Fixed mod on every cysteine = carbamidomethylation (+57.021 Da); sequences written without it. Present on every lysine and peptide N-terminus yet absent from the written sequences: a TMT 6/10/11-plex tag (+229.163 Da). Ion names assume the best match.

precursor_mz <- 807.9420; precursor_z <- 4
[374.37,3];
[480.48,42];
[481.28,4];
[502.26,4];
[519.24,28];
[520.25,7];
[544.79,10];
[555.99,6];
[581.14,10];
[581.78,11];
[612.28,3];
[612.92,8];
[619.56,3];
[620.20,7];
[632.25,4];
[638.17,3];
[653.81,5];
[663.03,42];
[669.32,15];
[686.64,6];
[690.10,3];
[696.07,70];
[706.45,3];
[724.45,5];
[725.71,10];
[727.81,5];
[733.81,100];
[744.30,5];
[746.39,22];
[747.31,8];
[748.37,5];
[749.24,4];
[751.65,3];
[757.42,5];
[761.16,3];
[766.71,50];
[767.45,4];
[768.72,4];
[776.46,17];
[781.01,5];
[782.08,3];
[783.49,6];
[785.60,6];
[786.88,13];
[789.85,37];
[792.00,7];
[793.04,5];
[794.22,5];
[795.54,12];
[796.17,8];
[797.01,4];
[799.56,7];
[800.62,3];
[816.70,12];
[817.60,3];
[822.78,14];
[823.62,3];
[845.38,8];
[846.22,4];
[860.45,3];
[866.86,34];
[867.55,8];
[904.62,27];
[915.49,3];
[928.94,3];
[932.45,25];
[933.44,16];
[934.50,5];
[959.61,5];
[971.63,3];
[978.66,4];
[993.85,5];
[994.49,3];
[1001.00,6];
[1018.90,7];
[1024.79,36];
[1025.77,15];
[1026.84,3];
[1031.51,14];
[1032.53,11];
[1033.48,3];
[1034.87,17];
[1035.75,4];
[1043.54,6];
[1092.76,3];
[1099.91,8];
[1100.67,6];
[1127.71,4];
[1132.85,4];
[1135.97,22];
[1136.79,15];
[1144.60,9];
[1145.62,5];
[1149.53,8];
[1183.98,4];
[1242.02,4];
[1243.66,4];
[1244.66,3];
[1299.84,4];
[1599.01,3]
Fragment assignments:
* 480.48 = b(4)^2
* 519.24 = y(4)
* 520.25 = y(4)+i
* 581.78 = b(6)^2
* 632.25 = y(5)
* 663.03 = b(11)^3
* 696.07 = b(12)^3
* 733.81 = b(13)^3
* 746.39 = y(6)
* 766.71 = b(14)^3
* 795.54 = b(15)^3
* 799.56 = y(14)^2
* 816.70 = b(8)^2 or a(3)
* 845.38 = y(7)
* 846.22 = y(7)+i
* 866.86 = b(17)^3
* 904.62 = b(18)^3
* 932.45 = y(8)
* 933.44 = y(8)+i
* 959.61 = b(4)
* 1031.51 = y(9)
* 1032.53 = y(9)+i
* 1034.87 = y(16)^2
* 1099.91 = b(13)^2
* 1135.97 = y(18)^2
* 1144.60 = y(10)
* 1145.62 = y(10)+i
* 1243.66 = y(11)
* 1244.66 = y(11)+i
Candidate: KCPDSDLKPQEVLVSVNIPCSR
Reliability: near certain, 99%
Modifications: only the fixed ones
Elemental formula: C131[13C]12H241N34[15N]3O42S2
Calculated mass: 3227.7615 Da
Matched intensity: 57%
Cleavages seen: 11 of 21
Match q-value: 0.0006
Source protein: Aldehyde oxidase 1 (Aox1, Q9Z0U5)
Protein positions: 398-419
Organism: Rattus norvegicus
Order not shown by the fragments: K1-D4, S5-D6, L7-K8, P9-E11, P19-R22

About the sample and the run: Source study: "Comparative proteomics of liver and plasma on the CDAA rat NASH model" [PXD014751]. Sampled organism(s): Rattus norvegicus. Rats were fed a choline-deficient L-amino acid-defined (CDAA) diet with cholesterol to induce NASH or a choline-supplemented (CSAA) control diet, and liver and plasma were profiled by TMT proteomics at 12 weeks to find fibrosis-predictive plasma biomarkers. Healthy and diseased animals were distributed equally across TMT plexes, and the results were integrated with liver RNA-Seq and histology. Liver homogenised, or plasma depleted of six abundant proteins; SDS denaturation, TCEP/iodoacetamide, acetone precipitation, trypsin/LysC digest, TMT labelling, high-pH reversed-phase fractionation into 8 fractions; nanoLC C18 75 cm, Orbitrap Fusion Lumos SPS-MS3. Conditions of this sample: strain: Han Wistar (RjHan:WI); time: 12 weeks on diet; diet: CDAA and CSAA animals mixed in one TMT plex. The peptides come from proteins digested with trypsin. Recorded with CID fragmentation (instrument: Orbitrap Fusion Lumos). Fragment tolerance: 0.5 m/z.